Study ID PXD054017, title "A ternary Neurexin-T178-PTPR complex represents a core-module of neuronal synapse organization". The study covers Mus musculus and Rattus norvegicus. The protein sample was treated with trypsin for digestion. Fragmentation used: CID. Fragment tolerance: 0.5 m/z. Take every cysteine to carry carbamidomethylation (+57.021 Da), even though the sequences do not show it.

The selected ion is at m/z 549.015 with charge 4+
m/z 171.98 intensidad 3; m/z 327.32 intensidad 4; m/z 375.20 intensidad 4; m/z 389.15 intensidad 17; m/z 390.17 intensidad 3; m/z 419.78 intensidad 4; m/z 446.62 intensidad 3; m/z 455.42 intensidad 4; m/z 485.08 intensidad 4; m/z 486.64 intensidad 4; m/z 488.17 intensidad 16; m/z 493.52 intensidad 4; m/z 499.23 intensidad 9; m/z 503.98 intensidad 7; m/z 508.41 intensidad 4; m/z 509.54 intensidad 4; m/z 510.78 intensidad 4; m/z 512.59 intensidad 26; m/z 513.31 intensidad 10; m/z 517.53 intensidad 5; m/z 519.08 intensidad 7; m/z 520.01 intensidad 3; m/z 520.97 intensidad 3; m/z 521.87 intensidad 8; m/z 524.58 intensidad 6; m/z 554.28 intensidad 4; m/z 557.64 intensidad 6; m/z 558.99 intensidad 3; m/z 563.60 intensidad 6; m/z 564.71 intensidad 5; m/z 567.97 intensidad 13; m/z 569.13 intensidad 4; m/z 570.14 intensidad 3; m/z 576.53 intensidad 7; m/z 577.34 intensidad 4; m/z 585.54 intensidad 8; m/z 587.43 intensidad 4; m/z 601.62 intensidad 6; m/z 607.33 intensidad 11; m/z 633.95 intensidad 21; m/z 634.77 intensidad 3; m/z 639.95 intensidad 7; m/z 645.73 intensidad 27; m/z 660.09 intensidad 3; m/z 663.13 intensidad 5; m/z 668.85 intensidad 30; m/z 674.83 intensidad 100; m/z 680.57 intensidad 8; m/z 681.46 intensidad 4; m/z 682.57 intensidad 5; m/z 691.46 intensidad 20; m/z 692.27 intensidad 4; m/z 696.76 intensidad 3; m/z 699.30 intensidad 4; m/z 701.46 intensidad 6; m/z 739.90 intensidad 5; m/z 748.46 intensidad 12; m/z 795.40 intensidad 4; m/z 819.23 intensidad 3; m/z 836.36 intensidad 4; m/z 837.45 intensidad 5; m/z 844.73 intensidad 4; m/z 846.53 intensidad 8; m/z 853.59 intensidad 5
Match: GNSDKPVNDNQWHNVVVS(+27.99)R (85%); alternatively other (15%)
Theoretical neutral mass: 2192.0359 Da; Bonds covered: 11 of 18; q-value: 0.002
Labelled peaks:
171.98  b(2)
389.15  y(3)
390.17  y(3) iso1
488.17  y(4)
499.23  y(12)^3+
567.97  y(9)-18^2+
587.43  y(5)
607.33  y(15)^3+
633.95  y(10)^2+
645.73  y(16)^3+
668.85  y(17)-18^3+
674.83  y(17)^3+
691.46  y(11)^2+
701.46  y(6)
748.46  y(12)^2+
846.53  y(14)^2+